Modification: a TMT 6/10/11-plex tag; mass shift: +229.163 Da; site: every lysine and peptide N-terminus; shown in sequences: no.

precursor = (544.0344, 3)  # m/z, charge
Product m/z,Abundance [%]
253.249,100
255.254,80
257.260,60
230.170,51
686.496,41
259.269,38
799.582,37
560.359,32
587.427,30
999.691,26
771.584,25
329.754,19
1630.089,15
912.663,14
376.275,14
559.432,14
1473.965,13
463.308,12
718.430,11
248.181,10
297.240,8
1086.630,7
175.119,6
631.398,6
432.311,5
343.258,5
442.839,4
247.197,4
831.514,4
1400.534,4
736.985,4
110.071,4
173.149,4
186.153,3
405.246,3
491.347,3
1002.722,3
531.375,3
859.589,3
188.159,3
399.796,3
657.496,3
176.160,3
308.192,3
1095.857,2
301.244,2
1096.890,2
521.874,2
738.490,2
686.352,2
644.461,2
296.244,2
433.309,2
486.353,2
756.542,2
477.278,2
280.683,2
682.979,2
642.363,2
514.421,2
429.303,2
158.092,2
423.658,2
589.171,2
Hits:
* KVIISAPSK: very strong
Mods: only the fixed ones
Molecular formula: C67[13C]12H139N14[15N]3O18
Calculated mass: 1629.0798 Da
Share of listed intensity explained: 43%
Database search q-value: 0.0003
Residues the ladder does not order: none
What each peak is:
mz,ion
230.170,cleaved tag
280.683,y3^2
376.275,y1
463.308,y2
491.347,b5-H2O^2
559.432,a1
560.359,y3
587.427,b1
631.398,y4
686.496,b2
718.430,y5
771.584,a3
799.582,b3
831.514,y6
912.663,b4
999.691,b5
1630.089,precursor

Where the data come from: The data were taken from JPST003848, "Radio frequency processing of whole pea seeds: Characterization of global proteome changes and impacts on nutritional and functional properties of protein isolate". Origin (species): Lathyrus oleraceus subsp. oleraceus. Protein isolate from pea seeds, TMT labelling, fractionation into 8 fractions per plex, LC-MS/MS on Q Exactive. Sample conditions: material: seed protein isolate. Digestion enzyme: trypsin. The instrument was Q Exactive.